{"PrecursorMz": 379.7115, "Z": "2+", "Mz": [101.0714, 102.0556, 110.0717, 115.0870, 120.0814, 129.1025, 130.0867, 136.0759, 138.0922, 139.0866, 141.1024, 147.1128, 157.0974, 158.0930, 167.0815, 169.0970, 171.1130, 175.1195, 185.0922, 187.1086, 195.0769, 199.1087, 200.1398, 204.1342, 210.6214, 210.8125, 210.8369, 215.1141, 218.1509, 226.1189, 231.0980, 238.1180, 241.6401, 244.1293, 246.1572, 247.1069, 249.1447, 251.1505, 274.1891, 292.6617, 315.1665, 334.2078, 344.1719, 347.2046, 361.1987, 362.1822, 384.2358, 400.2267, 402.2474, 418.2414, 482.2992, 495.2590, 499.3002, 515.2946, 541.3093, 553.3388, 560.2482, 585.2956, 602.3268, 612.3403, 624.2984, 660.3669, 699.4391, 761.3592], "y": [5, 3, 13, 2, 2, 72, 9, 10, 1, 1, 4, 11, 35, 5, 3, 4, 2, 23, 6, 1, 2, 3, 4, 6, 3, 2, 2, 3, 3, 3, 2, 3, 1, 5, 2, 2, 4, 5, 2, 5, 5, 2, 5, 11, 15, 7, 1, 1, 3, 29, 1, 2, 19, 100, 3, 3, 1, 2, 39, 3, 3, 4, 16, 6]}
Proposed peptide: GVSPATAR 0.99
PTMs: none; Elemental formula: C31H55N11O11; Backbone bonds with an ion: 6 of 7; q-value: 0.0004; Protein match: Octanoyl-[GcvH]:protein N-octanoyltransferase (lipL, P39648); Neutral mass: 757.408 Da; Order taken from the database: G1-V2
Ion assignments: 129.1025 a2, 139.0866 b2-H2O, 141.1024 internal PA-CO, 157.0974 b2, 158.0930 y1-NH3, 167.0815 internal SP-H2O, 169.0970 internal PA, 175.1195 y1, 185.0922 internal SP, 187.1086 internal VS, 226.1189 b3-H2O, 244.1293 b3, 246.1572 y2, 249.1447 y5-H2O++, 292.6617 y6-H2O++, 347.2046 y3, 400.2267 y4-H2O, 418.2414 y4, 495.2590 b6-H2O, 515.2946 y5, 585.2956 y6-NH3, 602.3268 y6

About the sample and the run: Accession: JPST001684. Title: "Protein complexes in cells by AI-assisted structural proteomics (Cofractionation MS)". Organism(s): Bacillus subtilis subsp. subtilis str. 168. The sample: strain: 168. The digestion used trypsin. Instrument of acquisition: Q Exactive.